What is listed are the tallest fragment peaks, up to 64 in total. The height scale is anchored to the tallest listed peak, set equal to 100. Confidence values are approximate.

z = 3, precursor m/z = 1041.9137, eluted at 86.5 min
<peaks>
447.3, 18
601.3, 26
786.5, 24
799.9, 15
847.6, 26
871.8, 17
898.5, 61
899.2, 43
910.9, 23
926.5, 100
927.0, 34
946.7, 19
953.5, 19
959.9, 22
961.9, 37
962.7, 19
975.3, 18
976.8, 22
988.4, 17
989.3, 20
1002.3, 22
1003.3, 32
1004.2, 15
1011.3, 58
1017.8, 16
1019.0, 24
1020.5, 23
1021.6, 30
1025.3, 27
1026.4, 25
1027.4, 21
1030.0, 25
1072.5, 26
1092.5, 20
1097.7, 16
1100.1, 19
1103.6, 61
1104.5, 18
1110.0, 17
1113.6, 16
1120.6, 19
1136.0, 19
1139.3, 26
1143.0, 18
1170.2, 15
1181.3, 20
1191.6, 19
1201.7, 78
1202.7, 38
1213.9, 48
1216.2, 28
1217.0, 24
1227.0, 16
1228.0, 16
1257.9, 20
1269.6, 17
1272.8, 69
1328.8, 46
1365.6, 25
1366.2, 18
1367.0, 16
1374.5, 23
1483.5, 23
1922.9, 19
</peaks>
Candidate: (+229.16)-MAQILDTTPQPAQNIAPSAVIDATAK(+229.16)
Match probability: 90%
Other candidates: none close
Modifications: a TMT 6/10/11-plex tag on the N-terminus and a TMT 6/10/11-plex tag on K26
Error: +4.5 ppm
Backbone bonds with an ion: 8 of 25
Peak assignments: 447.3 = y2, 786.5 = b5, 847.6 = y6, 898.5 = y16 2+, 926.5 = b15 2+, 946.7 = y7, 961.9 = b16 2+, 1011.3 = y18 2+, 1103.6 = b8, 1104.5 = b8 iso1, 1139.3 = b20 2+, 1201.7 = y10, 1202.7 = y10 iso1, 1272.8 = y11, 1328.8 = b10

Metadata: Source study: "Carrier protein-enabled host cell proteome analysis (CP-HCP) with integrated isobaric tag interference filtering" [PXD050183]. The biological source of the sample is Escherichia coli. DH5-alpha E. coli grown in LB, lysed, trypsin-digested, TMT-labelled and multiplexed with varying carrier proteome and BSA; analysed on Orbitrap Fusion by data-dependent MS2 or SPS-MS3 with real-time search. Experimental condition: strain: DH5-alpha; material: cell lysate digest; medium: LB broth. Digestion: trypsin. Recorded with CID fragmentation (instrument: Orbitrap Fusion). Expect fragment mass errors of up to 0.5 m/z.